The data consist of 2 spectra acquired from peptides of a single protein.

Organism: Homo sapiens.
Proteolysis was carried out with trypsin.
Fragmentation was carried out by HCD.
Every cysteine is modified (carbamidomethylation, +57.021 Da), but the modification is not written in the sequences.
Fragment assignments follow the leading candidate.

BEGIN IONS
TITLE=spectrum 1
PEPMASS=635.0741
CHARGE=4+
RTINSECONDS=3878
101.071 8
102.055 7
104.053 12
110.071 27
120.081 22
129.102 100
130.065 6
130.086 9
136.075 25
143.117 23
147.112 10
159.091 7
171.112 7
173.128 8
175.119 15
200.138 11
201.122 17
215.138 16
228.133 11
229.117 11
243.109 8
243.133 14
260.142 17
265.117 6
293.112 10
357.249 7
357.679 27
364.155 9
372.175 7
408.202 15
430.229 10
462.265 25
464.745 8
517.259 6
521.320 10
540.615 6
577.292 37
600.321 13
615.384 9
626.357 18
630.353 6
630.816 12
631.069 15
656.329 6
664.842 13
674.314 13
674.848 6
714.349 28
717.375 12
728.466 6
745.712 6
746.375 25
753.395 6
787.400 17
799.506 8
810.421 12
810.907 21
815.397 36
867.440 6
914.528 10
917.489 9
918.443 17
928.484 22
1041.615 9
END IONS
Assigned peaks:
  577.292 y5
  815.397 y7
  714.349 y6
  110.071 Imm-H
  357.679 y6++
  136.075 Imm-Y
  746.375 y13++
  462.265 y4
  928.484 y8
  787.400 b6
  918.443 b7
  201.122 internal-SI
  260.142 internal-MK
  215.138 internal-LT
  631.069 parent-NH3++++ M+1
  175.119 y1
  408.202 y7++
  243.133 internal-LE
  674.314 b5
  600.321 y11++
  664.842 y12++
  630.816 parent-NH3++++
  104.053 Imm-M
  810.421 y14++
  293.112 internal-YE
  173.128 internal-SI-CO
  464.745 y8++
  102.055 Imm-E
  372.175 internal-LEE
  265.117 internal-YE-CO
  656.329 y12-NH3++
  745.712 y19+++
  540.615 y14+++
Interpretation: (carb)-KMLEEIMKYEASILTHDSSIR (confidence 0.99)

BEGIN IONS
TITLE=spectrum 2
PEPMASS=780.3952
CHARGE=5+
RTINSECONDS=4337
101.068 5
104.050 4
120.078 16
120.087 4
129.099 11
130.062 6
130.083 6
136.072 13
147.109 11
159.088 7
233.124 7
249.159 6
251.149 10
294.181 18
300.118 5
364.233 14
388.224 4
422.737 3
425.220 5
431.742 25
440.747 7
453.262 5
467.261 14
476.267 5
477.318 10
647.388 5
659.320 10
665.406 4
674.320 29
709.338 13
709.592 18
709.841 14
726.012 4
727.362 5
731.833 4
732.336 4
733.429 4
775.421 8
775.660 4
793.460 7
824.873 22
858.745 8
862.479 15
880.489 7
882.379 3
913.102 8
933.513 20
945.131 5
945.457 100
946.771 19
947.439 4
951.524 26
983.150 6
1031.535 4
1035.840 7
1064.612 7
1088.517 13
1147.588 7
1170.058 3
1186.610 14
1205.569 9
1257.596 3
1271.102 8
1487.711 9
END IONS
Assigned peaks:
  945.457 y24+++
  674.320 y12++
  951.524 b9
  431.742 b8-H2O++
  824.873 y14++
  933.513 b9-H2O
  294.181 y2
  862.479 b8-H2O
  467.261 b9-H2O++
  364.233 b3
  251.149 b2
  477.318 b4
  659.320 y5
  858.745 y22+++
  913.102 y23+++
  1064.612 b10
  440.747 b8++
  880.489 b8
  1035.840 y27+++
  793.460 b7
  983.150 y25+++
  647.388 b6-H2O
  476.267 b9++
  425.220 y3
  732.336 y13++ M+1
  388.224 b7-H2O++
  731.833 y13++
  104.050 Imm-M
  882.379 y15++
Interpretation: IHLISTQSAIPYALRVELEDWN(deam)GRTSTADYAMFK (confidence 0.99)

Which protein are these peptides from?
Fibrinogen gamma chain (FGG, P02679).

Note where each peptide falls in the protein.
KMLEEIMKYEASILTHDSSIR (114-134), IHLISTQSAIPYALRVELEDWNGRTSTADYAMFK (259-292).

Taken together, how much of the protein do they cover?
55 of 453 residues (12%).